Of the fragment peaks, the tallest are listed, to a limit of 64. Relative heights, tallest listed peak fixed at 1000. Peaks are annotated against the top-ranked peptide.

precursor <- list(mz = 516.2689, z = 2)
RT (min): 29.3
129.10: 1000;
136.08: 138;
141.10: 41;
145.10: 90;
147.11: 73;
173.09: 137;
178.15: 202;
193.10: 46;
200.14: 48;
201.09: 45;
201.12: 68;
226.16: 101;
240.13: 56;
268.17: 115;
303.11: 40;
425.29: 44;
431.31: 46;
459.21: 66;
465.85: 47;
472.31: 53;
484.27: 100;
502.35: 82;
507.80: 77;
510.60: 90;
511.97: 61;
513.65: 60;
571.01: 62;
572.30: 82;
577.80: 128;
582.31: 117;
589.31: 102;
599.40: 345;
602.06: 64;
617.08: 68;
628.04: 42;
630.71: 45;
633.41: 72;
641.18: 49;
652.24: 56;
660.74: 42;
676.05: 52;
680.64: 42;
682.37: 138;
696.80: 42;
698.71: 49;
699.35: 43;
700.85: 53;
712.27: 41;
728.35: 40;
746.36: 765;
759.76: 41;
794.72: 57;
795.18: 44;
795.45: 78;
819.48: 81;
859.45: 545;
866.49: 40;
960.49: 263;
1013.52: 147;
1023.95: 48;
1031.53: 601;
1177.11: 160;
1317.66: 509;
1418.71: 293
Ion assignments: 145.10 a(2) | 173.09 b(2) | 268.17 b(3)-H2O | 303.11 y(2) | 459.21 y(3) | 484.27 precursor-CH4SO++ | 572.30 y(4) | 682.37 y(6)-CH4SO | 728.35 y(6)-H2O | 746.36 y(6) | 795.45 y(7)-CH4SO | 859.45 y(7) | 866.49 b(8) | 960.49 y(8) | 1031.53 precursor
Call: ATLSSIRHM[+15.9949]
Conf.: 99%
Cleavages seen: 7 of 8 | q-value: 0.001 | Species: Homo sapiens | Measured neutral mass: 1030.523 Da | Order taken from the database: none

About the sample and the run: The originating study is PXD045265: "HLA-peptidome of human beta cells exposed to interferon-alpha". This sample is of Homo sapiens origin. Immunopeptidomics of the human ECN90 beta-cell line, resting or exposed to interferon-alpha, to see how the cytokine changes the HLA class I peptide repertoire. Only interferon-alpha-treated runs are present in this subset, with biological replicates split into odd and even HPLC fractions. Recorded for this sample: strain: ECN90 beta-cell line; material: pancreatic beta cells; treatment: interferon-alpha; fraction: odd HPLC fractions pool. The peptides were analyzed without enzymatic digestion. Data were collected on Q Exactive HF.